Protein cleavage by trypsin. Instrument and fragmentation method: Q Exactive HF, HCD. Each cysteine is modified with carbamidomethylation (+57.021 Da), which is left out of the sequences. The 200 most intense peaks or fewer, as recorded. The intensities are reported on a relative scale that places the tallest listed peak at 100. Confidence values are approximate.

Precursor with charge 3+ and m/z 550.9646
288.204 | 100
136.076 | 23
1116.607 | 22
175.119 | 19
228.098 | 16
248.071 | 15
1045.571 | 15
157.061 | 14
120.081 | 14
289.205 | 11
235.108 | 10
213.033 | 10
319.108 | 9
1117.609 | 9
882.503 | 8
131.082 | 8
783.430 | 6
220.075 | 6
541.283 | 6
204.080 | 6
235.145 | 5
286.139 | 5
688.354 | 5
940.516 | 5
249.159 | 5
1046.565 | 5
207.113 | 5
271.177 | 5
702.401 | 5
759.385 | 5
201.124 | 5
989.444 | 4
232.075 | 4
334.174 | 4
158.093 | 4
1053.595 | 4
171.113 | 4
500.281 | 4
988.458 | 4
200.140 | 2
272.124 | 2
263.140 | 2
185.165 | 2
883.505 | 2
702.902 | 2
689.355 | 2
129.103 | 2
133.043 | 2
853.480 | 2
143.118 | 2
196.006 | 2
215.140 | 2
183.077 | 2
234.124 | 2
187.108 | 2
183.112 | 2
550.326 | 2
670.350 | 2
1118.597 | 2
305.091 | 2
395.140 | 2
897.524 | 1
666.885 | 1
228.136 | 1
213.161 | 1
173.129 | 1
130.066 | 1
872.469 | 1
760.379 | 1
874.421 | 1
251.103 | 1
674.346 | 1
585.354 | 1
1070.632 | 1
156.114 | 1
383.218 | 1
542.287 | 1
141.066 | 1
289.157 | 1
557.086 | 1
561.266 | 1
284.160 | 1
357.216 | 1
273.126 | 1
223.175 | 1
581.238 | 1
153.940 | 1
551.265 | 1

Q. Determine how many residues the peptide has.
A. The peptide is 14 residues long.

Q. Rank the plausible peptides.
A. SCAYVLSTLRPDLR (almost certain)

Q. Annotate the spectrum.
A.
imm C(cam) 133.043
imm Y 136.076
y1-NH3 158.093
int LS-CO 173.129
y1 175.119
int LS-H2O 183.112
int VL-CO 185.165
int LS 201.124
int CA-CO 204.080
int AY-CO 207.113
int VL 213.161
int TL 215.140
a2 220.075
int CA 232.075
int AY 235.108
int YV-CO 235.145
b2 248.071
int YV 263.140
y2-NH3 271.177
y2 288.204
y2 iso1 289.205
b3 319.108
int AYV 334.174
int CAY 395.140
y4 500.281
b5 581.238
y10++ 585.354
y11++ 666.885
y12++ 702.401
y12++ iso1 702.902
y7-NH3 853.480
y8-NH3 940.516
y9-NH3 1053.595
y9 1070.632

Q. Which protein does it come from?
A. Thiazole biosynthetic enzyme (SMACR_06409, A0A8S8ZIK3), residues 95 to 108.

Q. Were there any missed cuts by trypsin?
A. No missed sites.

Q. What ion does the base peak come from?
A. The ion y2 gives the peak at m/z 288.204; it corresponds to the last 2 residues (LR), charge 1+.